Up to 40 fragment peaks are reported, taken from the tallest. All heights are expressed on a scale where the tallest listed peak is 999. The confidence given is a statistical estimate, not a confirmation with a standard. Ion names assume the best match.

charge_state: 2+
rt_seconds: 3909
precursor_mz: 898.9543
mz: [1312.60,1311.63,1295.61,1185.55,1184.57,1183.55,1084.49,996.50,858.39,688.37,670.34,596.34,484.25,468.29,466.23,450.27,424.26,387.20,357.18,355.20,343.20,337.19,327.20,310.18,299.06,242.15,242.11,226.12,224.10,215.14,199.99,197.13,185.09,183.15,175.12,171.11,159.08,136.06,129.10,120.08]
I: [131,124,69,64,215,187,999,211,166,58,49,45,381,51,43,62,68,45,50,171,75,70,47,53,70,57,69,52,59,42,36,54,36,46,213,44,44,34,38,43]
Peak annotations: y1 +R = 175.12 | y3 +PD = 387.20 | y4 +P = 484.25 | y5 +W = 670.34 | y7 +GM = 858.39 | y9 +PE = 1084.49 | y10 +V = 1183.55 | y11 +Q = 1311.63 | b2 +LG = 171.11 | y4-H2O = 466.23 | b4-H2O = 355.20 | b5-H2O = 468.29 | b6-H2O = 596.34 | internal-GT = 159.08 | internal-VP = 197.13 | internal-TL = 215.14 | internal-LQ = 242.15 | internal-TLQ = 343.20 | y10 iso1 = 1184.57 | y10 iso2 = 1185.55
Best candidate: LGTTLQVPEGMWPPDR, confident
Modified residues: none | Formula: C80H125N21O24S | Calculated monoisotopic mass: 1795.8927 Da | Precursor error: +0.7 ppm | Cleavages seen: 9 of 15 | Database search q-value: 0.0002 | Source protein: Uncharacterized protein Rv2237 (Rv2237, P9WLH1) | Neutral mass: 1795.894 Da | Residues whose order the peaks leave open: L1-G2, T3-L5, P8-E9, G10-M11, P14-D15

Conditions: Sample source (organism): Mycobacterium tuberculosis TBR27. Conditions of this sample: material: inner membrane domain fraction; medium: Middlebrook 7H9 with OADC. Digestion protease: trypsin. Instrument | Q Exactive.